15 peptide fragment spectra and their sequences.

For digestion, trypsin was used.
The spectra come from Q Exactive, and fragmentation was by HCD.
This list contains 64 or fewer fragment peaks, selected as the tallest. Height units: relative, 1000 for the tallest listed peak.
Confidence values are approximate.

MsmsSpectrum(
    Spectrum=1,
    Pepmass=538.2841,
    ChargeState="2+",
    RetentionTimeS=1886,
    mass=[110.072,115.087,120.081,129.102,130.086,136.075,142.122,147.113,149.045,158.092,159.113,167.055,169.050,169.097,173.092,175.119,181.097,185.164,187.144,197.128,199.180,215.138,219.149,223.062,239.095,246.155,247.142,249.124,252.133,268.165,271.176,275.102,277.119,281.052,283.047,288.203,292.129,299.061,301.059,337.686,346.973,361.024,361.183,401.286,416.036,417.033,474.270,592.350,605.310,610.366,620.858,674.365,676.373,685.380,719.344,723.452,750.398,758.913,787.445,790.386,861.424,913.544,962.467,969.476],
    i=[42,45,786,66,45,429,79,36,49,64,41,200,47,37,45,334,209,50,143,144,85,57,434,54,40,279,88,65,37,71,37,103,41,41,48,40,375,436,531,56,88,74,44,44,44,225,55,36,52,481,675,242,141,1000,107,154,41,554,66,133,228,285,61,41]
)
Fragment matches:
* 175.119 = y1
* 246.155 = y2
* 861.424 = y8
* 197.128 = b2-H2O
* 187.144 = a2
* 790.386 = y7
* 719.344 = y6
* 268.165 = b3-H2O
* 158.092 = y1-NH3
* 962.467 = y9
* 215.138 = b2
* 474.270 = y4
* 605.310 = y5
* 361.183 = y3
First choice: LTAANMLDAR
Certainty: confident, 99%
Bonds covered: 9 of 9 | Observed mass: 1074.554 Da | Residues whose order the peaks leave open: none

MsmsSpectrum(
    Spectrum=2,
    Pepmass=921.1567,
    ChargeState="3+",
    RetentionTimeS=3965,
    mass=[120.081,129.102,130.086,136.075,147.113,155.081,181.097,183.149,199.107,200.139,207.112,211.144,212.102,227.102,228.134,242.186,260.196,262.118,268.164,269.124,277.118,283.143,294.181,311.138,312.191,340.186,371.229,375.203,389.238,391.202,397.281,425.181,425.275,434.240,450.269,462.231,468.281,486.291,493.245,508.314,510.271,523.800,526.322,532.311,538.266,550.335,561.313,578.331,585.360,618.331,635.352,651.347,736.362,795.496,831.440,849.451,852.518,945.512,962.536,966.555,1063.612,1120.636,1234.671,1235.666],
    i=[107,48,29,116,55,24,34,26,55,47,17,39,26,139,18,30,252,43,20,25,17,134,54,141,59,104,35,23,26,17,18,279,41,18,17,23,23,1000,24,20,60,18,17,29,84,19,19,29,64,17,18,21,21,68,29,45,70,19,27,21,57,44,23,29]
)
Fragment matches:
* 486.291 = y4
* 425.181 = b3
* 260.196 = y2
* 311.138 = b2
* 227.102 = internal PE
* 283.143 = a2
* 136.075 = Y immonium
* 120.081 = F immonium
* 340.186 = internal PEL
* 538.266 = b4
* 852.518 = y8
* 795.496 = y7
* 585.360 = y5
* 510.271 = a4
* 312.191 = internal LPT
* 1063.612 = y10
* 199.107 = internal PT
* 147.113 = y1
* 294.181 = internal LPT-H2O
* 129.102 = y1-H2O
* 200.139 = internal NL-CO
* 849.451 = b7
* 1120.636 = y11
* 262.118 = internal FN
* 425.275 = internal LPTI
* 211.144 = internal LP
* 371.229 = y3-H2O
* 181.097 = internal PT-H2O
* 242.186 = y2-H2O
* 1235.666 = y12+i
* 130.086 = y1-NH3
* 831.440 = b7-H2O
* 578.331 = internal PNGPLV
* 532.311 = y10(2+)
* 962.536 = b8
* 183.149 = internal LP-CO
* 389.238 = y3
* 212.102 = internal PN
* 269.124 = internal NGP
* 155.081 = internal GP
* 1234.671 = y12
* 375.203 = internal FNL
* 468.281 = y4-H2O
* 966.555 = y9
* 736.362 = b6
* 268.164 = internal GPL
* 945.512 = b8-NH3
* 523.800 = y10-NH3(2+)
* 228.134 = internal NL
* 526.322 = internal PTILT
* 277.118 = internal FE
First choice: YFNLPTILTTSFENGPNGPLVPELK
Certainty: confident, 99%
Bonds covered: 17 of 24 | Observed mass: 2760.448 Da | Residues whose order the peaks leave open: Y1-F2, P5-T6, T9-E13, P19-L20

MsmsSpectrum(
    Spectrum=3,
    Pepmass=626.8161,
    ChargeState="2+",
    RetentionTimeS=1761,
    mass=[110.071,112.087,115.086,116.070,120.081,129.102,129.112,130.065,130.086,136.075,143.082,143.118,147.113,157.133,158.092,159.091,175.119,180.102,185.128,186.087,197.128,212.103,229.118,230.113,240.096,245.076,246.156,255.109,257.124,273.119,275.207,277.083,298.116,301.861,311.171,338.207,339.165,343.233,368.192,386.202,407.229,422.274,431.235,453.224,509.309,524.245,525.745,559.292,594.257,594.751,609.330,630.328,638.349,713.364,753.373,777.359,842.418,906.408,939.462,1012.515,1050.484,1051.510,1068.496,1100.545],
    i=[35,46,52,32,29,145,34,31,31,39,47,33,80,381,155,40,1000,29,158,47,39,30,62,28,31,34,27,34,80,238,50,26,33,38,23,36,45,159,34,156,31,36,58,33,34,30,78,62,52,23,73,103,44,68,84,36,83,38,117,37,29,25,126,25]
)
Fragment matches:
* 157.133 = a2
* 185.128 = b2
* 129.102 = y1-H2O
* 1068.496 = y8
* 939.462 = y7
* 753.373 = y6
* 147.113 = y1
* 525.745 = y8-H2O(2+)
* 275.207 = y2
* 638.349 = y5
* 159.091 = W immonium
* 422.274 = y3
* 509.309 = y4
* 130.086 = y1-NH3
* 120.081 = F immonium
* 1050.484 = y8-H2O
First choice: AIEWDESFKK
Certainty: confident, 99%
Bonds covered: 8 of 9 | Observed mass: 1251.618 Da | Residues whose order the peaks leave open: A1-I2

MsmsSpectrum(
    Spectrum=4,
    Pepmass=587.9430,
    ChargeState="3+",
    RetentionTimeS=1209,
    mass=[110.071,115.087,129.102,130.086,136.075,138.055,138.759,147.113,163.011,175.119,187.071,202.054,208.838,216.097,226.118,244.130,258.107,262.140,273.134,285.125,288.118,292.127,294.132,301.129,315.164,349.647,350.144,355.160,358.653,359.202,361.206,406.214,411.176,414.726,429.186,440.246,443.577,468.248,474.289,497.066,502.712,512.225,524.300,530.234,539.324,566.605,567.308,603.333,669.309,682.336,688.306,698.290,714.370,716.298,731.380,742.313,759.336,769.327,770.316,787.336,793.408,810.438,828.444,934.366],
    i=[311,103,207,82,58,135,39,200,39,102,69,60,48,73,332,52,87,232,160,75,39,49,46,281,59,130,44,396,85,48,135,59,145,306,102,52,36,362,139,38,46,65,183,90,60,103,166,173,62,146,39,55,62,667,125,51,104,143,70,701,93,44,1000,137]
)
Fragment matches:
* 828.444 = y7
* 787.336 = b7
* 716.298 = b6
* 355.160 = internal PQE
* 468.248 = internal PQEL
* 226.118 = internal PQ
* 110.071 = H immonium
* 414.726 = y7(2+)
* 301.129 = b2
* 262.140 = y2
* 129.102 = y1-H2O
* 147.113 = y1
* 603.333 = y5
* 273.134 = a2
* 682.336 = internal PQELVD
* 411.176 = b3-H2O
* 769.327 = b7-H2O
* 474.289 = y4
* 934.366 = b8
* 361.206 = y3
* 349.647 = b6-H2O(2+)
* 759.336 = a7
* 566.605 = prec-CH4SO(3+)
* 429.186 = b3
* 530.234 = b4
* 258.107 = internal QE
* 358.653 = b6(2+)
* 130.086 = y1-NH3
* 285.125 = b5-H2O(2+)
* 770.316 = b7-NH3
* 187.071 = internal GE
* 512.225 = b4-H2O
* 714.370 = y6-NH3
* 406.214 = y7-NH3(2+)
* 136.075 = Y immonium
* 698.290 = b6-H2O
* 244.130 = y2-H2O
* 292.127 = internal YQ
* 294.132 = b5(2+)
* 810.438 = y7-H2O
* 288.118 = internal TGE
* 688.306 = a6
First choice: HYQTGEAM[Oxidation]PQELVDK
Certainty: confident, 99%
Bonds covered: 12 of 14 | Observed mass: 1760.807 Da | Residues whose order the peaks leave open: H1-Y2, P9-Q10

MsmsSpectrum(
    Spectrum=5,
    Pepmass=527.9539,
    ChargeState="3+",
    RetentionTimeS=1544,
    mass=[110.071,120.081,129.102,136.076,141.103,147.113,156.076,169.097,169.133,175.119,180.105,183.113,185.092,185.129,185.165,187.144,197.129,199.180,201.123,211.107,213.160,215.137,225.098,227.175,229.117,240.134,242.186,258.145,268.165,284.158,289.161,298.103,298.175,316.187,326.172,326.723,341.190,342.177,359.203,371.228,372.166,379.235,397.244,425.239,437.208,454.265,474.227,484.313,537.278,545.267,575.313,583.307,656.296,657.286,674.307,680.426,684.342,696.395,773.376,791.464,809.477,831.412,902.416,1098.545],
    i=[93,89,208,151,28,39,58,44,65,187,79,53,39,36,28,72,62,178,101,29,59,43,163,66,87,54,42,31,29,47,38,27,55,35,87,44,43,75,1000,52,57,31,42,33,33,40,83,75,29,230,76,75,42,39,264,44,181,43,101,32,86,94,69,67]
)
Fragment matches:
* 359.203 = y3
* 674.307 = y6
* 545.267 = y5
* 175.119 = y1
* 199.180 = a2
* 773.376 = y7
* 201.123 = internal VE-CO
* 326.172 = internal EPV
* 229.117 = internal VE
* 809.477 = b7
* 474.227 = y4
* 180.105 = y3(2+)
* 484.313 = b4
* 342.177 = y3-NH3
* 902.416 = y8
* 1098.545 = y10
* 227.175 = b2
* 169.133 = b3-H2O(2+)
* 197.129 = internal PV
* 240.134 = internal KE-H2O
* 371.228 = internal LKE
* 680.426 = b6
* 341.190 = y3-H2O
* 242.186 = internal LK
* 656.296 = y6-H2O
* 454.265 = internal KEPV
* 185.092 = internal PS
* 657.286 = y6-NH3
* 425.239 = internal PVEV
* 791.464 = b7-H2O
* 258.145 = internal KE
* 211.107 = internal VE-H2O
First choice: ILKEPVEVEADPSR
Certainty: confident, 99%
Bonds covered: 9 of 13 | Observed mass: 1580.840 Da | Residues whose order the peaks leave open: K3-E4, P5-V6, P12-S13

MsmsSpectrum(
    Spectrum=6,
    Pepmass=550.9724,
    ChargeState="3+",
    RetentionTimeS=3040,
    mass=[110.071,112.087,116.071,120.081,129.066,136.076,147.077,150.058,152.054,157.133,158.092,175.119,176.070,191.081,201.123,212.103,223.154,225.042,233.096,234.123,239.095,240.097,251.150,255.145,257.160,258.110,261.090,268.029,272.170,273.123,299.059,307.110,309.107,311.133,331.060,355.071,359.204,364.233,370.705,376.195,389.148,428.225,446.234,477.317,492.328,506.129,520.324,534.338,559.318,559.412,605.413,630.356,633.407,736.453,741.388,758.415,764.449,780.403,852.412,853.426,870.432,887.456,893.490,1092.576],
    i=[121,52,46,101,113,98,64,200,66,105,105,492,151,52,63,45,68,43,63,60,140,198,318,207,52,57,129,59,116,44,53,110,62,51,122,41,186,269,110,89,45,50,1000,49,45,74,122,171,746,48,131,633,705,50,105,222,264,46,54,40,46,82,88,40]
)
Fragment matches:
* 446.234 = y4
* 559.318 = y5
* 633.407 = b6
* 630.356 = y6
* 175.119 = y1
* 251.150 = b2
* 364.233 = b3
* 764.449 = b7
* 758.415 = y7
* 255.145 = y2-NH3
* 240.097 = internal EQ-H2O
* 359.204 = y3
* 534.338 = b5
* 605.413 = a6
* 261.090 = internal ME
* 110.071 = H immonium
* 272.170 = y2
* 370.705 = y7-H2O(2+)
* 741.388 = y7-NH3
* 158.092 = y1-NH3
* 893.490 = b8
* 887.456 = y8
* 223.154 = a2
* 201.123 = internal IS
* 233.096 = internal ME-CO
* 258.110 = internal EQ
* 112.087 = R-NH3 immonium
* 736.453 = a7
* 428.225 = y4-H2O
* 477.317 = b4
* 870.432 = y8-NH3
* 389.148 = internal MEQ
* 1092.576 = b10
First choice: LHILGVMEQAISSPR
Certainty: confident, 99%
Bonds covered: 13 of 14 | Observed mass: 1649.895 Da | Residues whose order the peaks leave open: L1-H2

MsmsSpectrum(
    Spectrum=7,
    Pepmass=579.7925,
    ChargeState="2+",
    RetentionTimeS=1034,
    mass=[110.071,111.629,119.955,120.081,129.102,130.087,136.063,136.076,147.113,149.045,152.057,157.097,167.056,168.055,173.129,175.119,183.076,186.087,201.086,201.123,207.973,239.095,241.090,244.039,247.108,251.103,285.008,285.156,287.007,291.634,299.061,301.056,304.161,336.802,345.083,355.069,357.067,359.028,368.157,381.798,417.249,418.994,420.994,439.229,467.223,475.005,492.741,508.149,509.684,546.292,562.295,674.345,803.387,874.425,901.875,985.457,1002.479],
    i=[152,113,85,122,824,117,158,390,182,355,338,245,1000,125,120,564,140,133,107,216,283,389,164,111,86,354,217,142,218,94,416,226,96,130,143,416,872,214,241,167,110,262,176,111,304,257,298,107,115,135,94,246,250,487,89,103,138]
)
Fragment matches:
* 129.102 = a2
* 175.119 = y1
* 874.425 = y7
* 467.223 = b5-H2O
* 492.741 = y8-H2O(2+)
* 803.387 = y6
* 674.345 = y5
* 157.097 = b2
* 285.156 = b3
* 1002.479 = y8
* 546.292 = y4
* 417.249 = y3
* 985.457 = y8-NH3
* 304.161 = y2
First choice: GVQAEQELER
Certainty: confident, 99%
Bonds covered: 8 of 9 | Observed mass: 1157.570 Da | Residues whose order the peaks leave open: G1-V2

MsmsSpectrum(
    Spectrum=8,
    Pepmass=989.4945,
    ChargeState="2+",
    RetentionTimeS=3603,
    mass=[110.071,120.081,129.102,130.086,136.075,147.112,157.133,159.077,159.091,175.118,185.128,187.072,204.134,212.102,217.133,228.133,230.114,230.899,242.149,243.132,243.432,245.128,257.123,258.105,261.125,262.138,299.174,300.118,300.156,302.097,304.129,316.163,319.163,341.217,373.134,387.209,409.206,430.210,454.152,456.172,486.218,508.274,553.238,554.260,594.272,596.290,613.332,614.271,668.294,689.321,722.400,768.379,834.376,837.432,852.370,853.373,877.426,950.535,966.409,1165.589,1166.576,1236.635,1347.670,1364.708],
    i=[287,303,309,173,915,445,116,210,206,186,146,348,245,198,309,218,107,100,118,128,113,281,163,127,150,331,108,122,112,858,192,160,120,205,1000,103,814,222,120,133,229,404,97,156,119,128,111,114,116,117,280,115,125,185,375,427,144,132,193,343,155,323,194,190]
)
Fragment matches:
* 373.134 = b4
* 302.097 = b3
* 409.206 = y3
* 147.112 = y1
* 508.274 = y4
* 187.072 = b2
* 1165.589 = y10
* 262.138 = y2
* 1236.635 = y11
* 129.102 = y1-H2O
* 120.081 = F immonium
* 722.400 = y6
* 486.218 = b5
* 159.077 = a2
* 1347.670 = y12-NH3
* 1364.708 = y12
* 837.432 = y7
* 130.086 = y1-NH3
* 257.123 = internal QQ
* 185.128 = internal AL
* 258.105 = internal ADA
* 242.149 = internal LQ
* 157.133 = internal AL-CO
* 614.271 = b6
* 300.156 = internal DAL
First choice: DADALQQASQLDTLVFDK
Certainty: confident, 99%
Bonds covered: 13 of 17 | Observed mass: 1976.974 Da | Residues whose order the peaks leave open: D1-A2, S9-L11, T13-L14

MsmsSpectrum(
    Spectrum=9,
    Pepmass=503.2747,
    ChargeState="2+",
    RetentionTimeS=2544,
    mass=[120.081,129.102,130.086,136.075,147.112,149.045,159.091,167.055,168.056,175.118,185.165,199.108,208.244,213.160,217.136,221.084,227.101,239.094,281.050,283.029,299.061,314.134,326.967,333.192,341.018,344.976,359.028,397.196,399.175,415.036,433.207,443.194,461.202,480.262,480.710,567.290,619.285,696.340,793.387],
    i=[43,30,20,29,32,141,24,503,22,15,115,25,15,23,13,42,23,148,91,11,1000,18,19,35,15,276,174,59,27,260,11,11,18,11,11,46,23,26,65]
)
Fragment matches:
* 185.165 = a2
* 793.387 = y6
* 397.196 = y6(2+)
* 567.290 = y4
* 120.081 = F immonium
* 333.192 = y2
* 147.112 = y1
* 129.102 = y1-H2O
* 696.340 = y5
* 159.091 = W immonium
* 213.160 = b2
* 130.086 = y1-NH3
* 480.262 = y3
First choice: VLPESFWK
Certainty: probable, 90%
Bonds covered: 6 of 7 | Observed mass: 1004.535 Da | Residues whose order the peaks leave open: V1-L2

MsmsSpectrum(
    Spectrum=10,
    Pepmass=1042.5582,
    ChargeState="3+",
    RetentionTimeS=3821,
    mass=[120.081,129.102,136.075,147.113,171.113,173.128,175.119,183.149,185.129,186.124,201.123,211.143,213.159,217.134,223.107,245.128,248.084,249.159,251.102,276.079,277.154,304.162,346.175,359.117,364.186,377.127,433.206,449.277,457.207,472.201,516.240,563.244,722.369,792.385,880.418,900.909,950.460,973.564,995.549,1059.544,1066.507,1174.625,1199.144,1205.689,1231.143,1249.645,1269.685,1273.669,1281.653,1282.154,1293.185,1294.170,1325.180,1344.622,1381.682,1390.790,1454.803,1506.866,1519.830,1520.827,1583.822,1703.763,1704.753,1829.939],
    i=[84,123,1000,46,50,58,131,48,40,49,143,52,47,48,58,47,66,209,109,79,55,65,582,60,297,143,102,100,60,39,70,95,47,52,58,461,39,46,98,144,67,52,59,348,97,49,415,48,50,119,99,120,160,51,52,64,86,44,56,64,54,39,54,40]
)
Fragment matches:
* 136.075 = Y immonium
* 346.175 = b3-H2O
* 1269.685 = y11
* 1205.689 = y11-CH4SO
* 364.186 = b3
* 249.159 = internal YI-CO
* 1325.180 = y25(2+)
* 1059.544 = y9
* 201.123 = b2
* 175.119 = y1
* 1282.154 = b25-NH3(2+)
* 251.102 = internal SY
* 433.206 = y3
* 1293.185 = y25-CH4SO(2+)
* 995.549 = y9-CH4SO
* 1231.143 = y23(2+)
* 1454.803 = y13
* 120.081 = F immonium
* 304.162 = y2
* 1199.144 = y23-CH4SO(2+)
* 173.128 = a2
* 223.107 = internal SY-CO
* 277.154 = internal YI
* 1583.822 = y14
* 211.143 = internal PL
* 792.385 = y6
* 1281.653 = y24(2+)
* 171.113 = internal AV
* 186.124 = internal GK
* 183.149 = internal PL-CO
* 722.369 = b7
First choice: ISYISTGGGAFLEFVEGKPLPAVVM[Oxidation]LEER
Certainty: probable, 90%
Bonds covered: 14 of 28 | Observed mass: 3124.653 Da | Residues whose order the peaks leave open: I1-S2, G8-V15, G17-K18, P19-L20, P21-V23, V24-L26

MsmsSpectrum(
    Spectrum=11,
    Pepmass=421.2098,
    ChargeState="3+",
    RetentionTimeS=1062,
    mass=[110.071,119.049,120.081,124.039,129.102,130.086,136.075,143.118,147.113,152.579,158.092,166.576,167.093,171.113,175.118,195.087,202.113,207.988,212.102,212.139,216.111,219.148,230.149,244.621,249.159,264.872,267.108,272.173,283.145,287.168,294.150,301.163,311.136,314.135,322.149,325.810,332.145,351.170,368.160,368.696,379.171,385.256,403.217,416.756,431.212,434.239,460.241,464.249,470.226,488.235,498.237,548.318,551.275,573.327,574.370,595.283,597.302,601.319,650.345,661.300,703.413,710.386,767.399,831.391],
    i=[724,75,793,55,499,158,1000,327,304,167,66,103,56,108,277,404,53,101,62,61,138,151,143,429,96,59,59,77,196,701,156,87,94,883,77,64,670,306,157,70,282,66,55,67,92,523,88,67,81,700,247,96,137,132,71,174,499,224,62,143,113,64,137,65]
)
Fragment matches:
* 136.075 = Y immonium
* 314.135 = b3-H2O
* 120.081 = F immonium
* 110.071 = H immonium
* 287.168 = y3-CH4SO
* 488.235 = b5
* 332.145 = b3
* 434.239 = y4-CH4SO
* 129.102 = y1-H2O
* 597.302 = y5-CH4SO
* 244.621 = b5(2+)
* 195.087 = b2
* 143.118 = internal GI-CO
* 351.170 = y3
* 147.113 = y1
* 498.237 = y4
* 601.319 = b6
* 283.145 = internal YF-CO
* 130.086 = y1-NH3
* 368.160 = internal YFG
* 294.150 = y2
* 230.149 = y2-CH4SO
* 661.300 = y5
* 216.111 = b4(2+)
* 573.327 = a6
* 171.113 = internal GI
* 166.576 = b3(2+)
* 311.136 = internal YF
* 431.212 = b4
* 460.241 = a5
* 301.163 = b6(2+)
* 470.226 = b5-H2O
* 710.386 = y6-CH4SO
* 167.093 = a2
* 403.217 = a4
First choice: HGHVGIYFGM[Oxidation]K
Certainty: confident, 99%
Bonds covered: 9 of 10 | Observed mass: 1260.608 Da | Residues whose order the peaks leave open: H1-G2

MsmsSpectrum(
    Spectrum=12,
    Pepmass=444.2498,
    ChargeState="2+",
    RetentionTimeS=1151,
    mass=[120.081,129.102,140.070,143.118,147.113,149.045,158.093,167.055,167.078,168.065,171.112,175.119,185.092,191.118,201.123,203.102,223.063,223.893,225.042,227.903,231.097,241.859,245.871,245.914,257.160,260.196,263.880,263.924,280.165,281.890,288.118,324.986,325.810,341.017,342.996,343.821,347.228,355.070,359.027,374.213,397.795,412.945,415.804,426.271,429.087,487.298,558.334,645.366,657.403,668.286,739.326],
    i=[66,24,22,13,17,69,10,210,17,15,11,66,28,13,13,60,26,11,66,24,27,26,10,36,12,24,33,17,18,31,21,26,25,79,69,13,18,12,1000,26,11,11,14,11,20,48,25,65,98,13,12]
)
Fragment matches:
* 657.403 = y6
* 175.119 = y1
* 203.102 = a2
* 487.298 = y4
* 231.097 = b2
* 374.213 = y3
* 288.118 = b3
* 158.093 = y1-NH3
First choice: TEGLLAQR
Certainty: probable, 90%
Bonds covered: 5 of 7 | Observed mass: 886.485 Da | Residues whose order the peaks leave open: T1-E2, A6-Q7

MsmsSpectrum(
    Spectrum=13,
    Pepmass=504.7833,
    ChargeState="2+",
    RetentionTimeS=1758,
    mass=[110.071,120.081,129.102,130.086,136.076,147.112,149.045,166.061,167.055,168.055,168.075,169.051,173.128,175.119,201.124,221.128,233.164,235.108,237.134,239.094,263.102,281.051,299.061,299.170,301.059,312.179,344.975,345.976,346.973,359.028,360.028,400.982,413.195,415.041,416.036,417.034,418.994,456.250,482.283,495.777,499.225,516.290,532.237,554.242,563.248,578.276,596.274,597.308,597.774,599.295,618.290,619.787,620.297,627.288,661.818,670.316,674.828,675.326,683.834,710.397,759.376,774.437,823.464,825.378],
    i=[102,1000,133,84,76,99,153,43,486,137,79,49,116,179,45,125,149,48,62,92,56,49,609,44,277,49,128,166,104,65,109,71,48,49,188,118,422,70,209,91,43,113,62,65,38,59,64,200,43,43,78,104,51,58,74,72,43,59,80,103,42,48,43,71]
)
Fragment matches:
* 482.283 = y4
* 597.308 = y5
* 175.119 = y1
* 710.397 = y6
* 110.071 = H immonium
* 495.777 = prec-H2O(2+)
* 168.075 = b2-H2O
* 312.179 = y2
* 299.170 = b3
* 823.464 = y7
First choice: QGLLDGLHR
Certainty: probable, 90%
Bonds covered: 6 of 8 | Observed mass: 1007.552 Da | Residues whose order the peaks leave open: Q1-G2, G6-L7

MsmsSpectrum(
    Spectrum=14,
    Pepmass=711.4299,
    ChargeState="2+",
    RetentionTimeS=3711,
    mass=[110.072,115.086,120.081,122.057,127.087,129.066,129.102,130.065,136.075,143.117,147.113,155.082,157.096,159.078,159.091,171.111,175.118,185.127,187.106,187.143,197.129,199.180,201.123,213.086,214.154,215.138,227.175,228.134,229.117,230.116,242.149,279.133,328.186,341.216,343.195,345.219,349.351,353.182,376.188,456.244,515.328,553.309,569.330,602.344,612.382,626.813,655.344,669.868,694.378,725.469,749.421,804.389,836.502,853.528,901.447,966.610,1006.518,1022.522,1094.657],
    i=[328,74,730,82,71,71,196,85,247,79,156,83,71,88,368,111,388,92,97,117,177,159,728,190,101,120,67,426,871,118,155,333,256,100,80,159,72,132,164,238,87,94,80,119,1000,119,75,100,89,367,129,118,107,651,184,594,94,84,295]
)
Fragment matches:
* 612.382 = y6
* 229.117 = b2
* 201.123 = a2
* 853.528 = y8
* 966.610 = y9
* 228.134 = internal VQ
* 175.118 = y1
* 725.469 = y7
* 1094.657 = y10
* 328.186 = b3
* 456.244 = b4
* 345.219 = y3
* 242.149 = internal QL
* 171.111 = internal GI
* 836.502 = y8-NH3
* 214.154 = internal QL-CO
* 341.216 = internal LVQ
* 515.328 = y5
* 155.082 = internal PG
* 569.330 = b5
* 143.117 = internal GI-CO
* 127.087 = internal PG-CO
First choice: DLVQLQLPGIGLR
Certainty: confident, 99%
Bonds covered: 9 of 12 | Observed mass: 1420.845 Da | Residues whose order the peaks leave open: D1-L2, G9-I10, G11-L12

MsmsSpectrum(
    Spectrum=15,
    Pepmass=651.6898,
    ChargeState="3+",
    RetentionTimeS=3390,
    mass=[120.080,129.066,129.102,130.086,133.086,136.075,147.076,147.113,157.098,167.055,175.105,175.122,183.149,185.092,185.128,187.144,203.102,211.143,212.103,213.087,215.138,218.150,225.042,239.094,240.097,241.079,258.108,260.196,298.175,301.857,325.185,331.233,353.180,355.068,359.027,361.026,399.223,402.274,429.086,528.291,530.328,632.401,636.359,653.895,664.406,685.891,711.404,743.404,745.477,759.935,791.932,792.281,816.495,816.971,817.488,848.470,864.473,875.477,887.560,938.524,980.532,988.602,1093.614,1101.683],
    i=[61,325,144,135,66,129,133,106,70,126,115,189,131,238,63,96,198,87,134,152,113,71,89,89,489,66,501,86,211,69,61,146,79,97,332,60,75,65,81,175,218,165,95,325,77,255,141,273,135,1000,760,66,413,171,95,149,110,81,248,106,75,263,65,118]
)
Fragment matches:
* 759.935 = y13-CH4SO(2+)
* 791.932 = y13(2+)
* 258.108 = b2
* 240.097 = b2-H2O
* 653.895 = y11-CH4SO(2+)
* 743.404 = y12(2+)
* 685.891 = y11(2+)
* 530.328 = y4
* 175.122 = y1
* 528.291 = y13(3+)
* 848.470 = y14(2+)
* 711.404 = y12-CH4SO(2+)
* 938.524 = y8-CH4SO
* 636.359 = y10(2+)
* 353.180 = b3-H2O
* 241.079 = b2-NH3
First choice: EQLPDVLRPM[Oxidation]IDELIR
Certainty: probable, 90%
Bonds covered: 7 of 15 | Observed mass: 1952.048 Da | Residues whose order the peaks leave open: E1-Q2, L7-D12, E13-I15